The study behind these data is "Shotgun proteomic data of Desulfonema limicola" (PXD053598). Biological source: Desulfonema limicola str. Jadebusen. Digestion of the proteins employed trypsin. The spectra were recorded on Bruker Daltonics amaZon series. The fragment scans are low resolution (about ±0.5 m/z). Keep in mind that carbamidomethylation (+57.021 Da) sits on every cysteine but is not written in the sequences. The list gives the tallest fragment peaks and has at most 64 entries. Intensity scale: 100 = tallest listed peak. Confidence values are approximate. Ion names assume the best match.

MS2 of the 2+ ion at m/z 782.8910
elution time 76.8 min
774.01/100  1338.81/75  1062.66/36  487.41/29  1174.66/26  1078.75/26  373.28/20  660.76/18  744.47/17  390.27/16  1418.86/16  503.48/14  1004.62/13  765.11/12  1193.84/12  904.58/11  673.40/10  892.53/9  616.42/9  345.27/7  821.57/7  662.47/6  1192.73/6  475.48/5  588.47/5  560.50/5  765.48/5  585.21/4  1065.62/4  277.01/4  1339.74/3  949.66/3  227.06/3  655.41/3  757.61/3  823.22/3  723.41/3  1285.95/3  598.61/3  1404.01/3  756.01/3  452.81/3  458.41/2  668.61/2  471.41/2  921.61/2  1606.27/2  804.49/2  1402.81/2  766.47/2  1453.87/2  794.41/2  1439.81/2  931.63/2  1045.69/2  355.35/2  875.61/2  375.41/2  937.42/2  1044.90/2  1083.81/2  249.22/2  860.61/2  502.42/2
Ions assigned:
mz,ion
774.01,precursor-H2O^2+
1338.81,y12
1062.66,y10
487.41,y4
1174.66,b11-H2O
1078.75,b10
373.28,y3
744.47,y7
390.27,b3
1418.86,b13
503.48,b4
904.58,y8
673.40,y6
892.53,b8
616.42,y5
821.57,b7
1192.73,b11
475.48,a4
588.47,y11^2+
560.50,b5
1339.74,y12 isotope
949.66,b9
655.41,y6-H2O
452.81,y8^2+
921.61,a9
931.63,b9-H2O
1045.69,y10-NH3
355.35,y3-H2O
Putative peptide: ILYIGTCAGENPEK, near certain, 99%
Modified residues: only the fixed ones | Molecular formula: C68H109N17O23S | Calculated mass: 1563.7603 Da | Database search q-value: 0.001 | Protein: DsrE/F-like protein domain-containing protein (dnl_49470, A0A975BC69) | Location: 8-21 | Order taken from the database: P12-E13